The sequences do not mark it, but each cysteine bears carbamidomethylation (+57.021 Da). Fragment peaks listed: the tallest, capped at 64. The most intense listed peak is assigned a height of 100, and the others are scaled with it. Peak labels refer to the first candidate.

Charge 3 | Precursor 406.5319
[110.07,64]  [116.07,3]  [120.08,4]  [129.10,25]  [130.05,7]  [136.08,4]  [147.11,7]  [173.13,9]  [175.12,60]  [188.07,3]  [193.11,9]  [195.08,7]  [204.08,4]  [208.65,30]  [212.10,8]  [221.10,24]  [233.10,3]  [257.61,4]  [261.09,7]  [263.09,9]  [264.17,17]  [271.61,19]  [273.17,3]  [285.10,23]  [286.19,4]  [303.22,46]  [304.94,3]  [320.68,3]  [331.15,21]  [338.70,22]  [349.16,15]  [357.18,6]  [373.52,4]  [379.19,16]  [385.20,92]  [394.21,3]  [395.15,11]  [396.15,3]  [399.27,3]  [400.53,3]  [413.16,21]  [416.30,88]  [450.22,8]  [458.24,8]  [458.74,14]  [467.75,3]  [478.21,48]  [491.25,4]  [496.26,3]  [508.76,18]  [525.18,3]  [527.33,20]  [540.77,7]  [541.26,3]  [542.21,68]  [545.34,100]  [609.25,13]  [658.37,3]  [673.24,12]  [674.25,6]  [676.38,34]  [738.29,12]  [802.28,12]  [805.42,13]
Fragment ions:
- 545.34: y4
- 385.20: p-CH4SO³⁺
- 416.30: y3
- 542.21: b4
- 110.07: H immonium
- 175.12: y1
- 478.21: b4-CH4SO
- 303.22: y2
- 676.38: y5
- 208.65: y3²⁺
- 221.10: b2-CH4SO
- 285.10: b2
- 338.70: y5²⁺
- 413.16: b3
- 527.33: y4-H2O
- 271.61: b4²⁺
- 508.76: y8-CH4SO²⁺
- 264.17: y4-H2O²⁺
- 349.16: b3-CH4SO
- 458.74: y7-NH3²⁺
- 805.42: y6
- 609.25: b5-CH4SO
- 802.28: b6
- 673.24: b5
- 738.29: b6-CH4SO
- 395.15: b3-H2O
- 263.09: b4-NH3²⁺
- 458.24: y7-H2O²⁺
- 261.09: internal EM
- 540.77: y8²⁺
- 286.19: y2-NH3
- 394.21: y6-H2O²⁺
- 273.17: y4²⁺
- 400.53: p-H2O³⁺
- 525.18: b4-NH3
- 233.10: internal EM-CO
- 658.37: y5-H2O
- 399.27: y3-NH3
Possible sequences:
1. HM[+15.9949]QEMELKR, secure, 99%
Chemical formula: C49H84N16O16S2
Precursor error: +3.8 ppm
Intensity explained: 84%
Cleavages seen: 8 of 8
From protein: RalBP1-associated Eps domain-containing protein 1 (REPS1, Q96D71)
Protein's organism: Homo sapiens
Measured neutral mass: 1216.574 Da

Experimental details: Sample organism: Homo sapiens. Fragmented by HCD.